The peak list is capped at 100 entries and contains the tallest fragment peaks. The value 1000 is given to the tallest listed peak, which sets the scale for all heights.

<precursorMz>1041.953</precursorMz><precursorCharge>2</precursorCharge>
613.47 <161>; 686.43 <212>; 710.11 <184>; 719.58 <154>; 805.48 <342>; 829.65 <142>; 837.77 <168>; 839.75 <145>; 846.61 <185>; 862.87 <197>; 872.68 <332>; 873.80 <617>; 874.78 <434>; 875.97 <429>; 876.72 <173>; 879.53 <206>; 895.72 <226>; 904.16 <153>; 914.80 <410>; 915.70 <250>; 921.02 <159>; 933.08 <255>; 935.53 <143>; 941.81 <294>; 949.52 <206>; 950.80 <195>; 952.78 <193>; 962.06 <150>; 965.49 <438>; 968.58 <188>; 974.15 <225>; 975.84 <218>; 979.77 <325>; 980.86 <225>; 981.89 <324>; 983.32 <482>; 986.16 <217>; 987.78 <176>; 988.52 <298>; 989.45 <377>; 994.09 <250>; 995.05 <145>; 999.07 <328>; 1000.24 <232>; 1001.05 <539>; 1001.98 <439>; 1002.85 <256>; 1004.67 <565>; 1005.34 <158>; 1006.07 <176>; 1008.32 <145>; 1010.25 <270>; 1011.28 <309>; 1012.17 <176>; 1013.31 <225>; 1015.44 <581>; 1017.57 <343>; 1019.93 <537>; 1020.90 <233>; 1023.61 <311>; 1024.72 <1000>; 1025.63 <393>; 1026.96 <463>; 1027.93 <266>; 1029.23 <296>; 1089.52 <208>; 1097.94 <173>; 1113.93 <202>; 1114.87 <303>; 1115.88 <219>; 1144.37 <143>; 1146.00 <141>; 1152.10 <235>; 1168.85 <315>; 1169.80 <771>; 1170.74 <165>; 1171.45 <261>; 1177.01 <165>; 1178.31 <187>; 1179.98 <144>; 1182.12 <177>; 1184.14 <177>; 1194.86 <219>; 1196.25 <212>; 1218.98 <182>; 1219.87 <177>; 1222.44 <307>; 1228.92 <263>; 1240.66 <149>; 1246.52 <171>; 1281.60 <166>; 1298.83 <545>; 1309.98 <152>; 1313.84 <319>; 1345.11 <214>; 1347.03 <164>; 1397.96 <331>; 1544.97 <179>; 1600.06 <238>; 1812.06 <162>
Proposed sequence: YDLFM[+15.9949]VEEPNSEEPDPR
How sure: 0.90
Close rivals: none
Bond coverage: 9 of 16 | Protein: Uncharacterized protein (SELMODRAFT_445223, D8SGV2) | Residues: 178-194 | Measured neutral mass: 2081.891 Da | Order taken from the database: Y1-L3, E8-N10, S11-E12, P14-D15, P16-R17
Annotated peaks:
| m/z | ion |
|---|---|
| 613.47 | y(5) |
| 829.65 | y(7) +SE |
| 1169.80 | y(10) +EPN |
| 1298.83 | y(11) +E |
| 1397.96 | y(12) +V |
| 1544.97 | y(13) +M[+15.9949] |
| 846.61 | y(14)^2+ +F |
| 686.43 | b(5) |
| 914.80 | b(7) +VE |
| 1600.06 | b(13) |
| 1812.06 | b(15) +PD |
| 915.70 | b(7) M+1 |
| 1170.74 | y(10) M+1 |

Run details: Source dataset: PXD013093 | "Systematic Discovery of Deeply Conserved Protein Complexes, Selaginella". The sample was sourced from Selaginella moellendorffii. Conditions of this sample: run type: fraction series; material: green tissue; extract: native protein extract, size exclusion chromatography; fraction: SEC fraction 04. Enzymatic digestion was performed using trypsin. Acquisition was done on Orbitrap Fusion Lumos. Fragment tolerance: 0.5 m/z.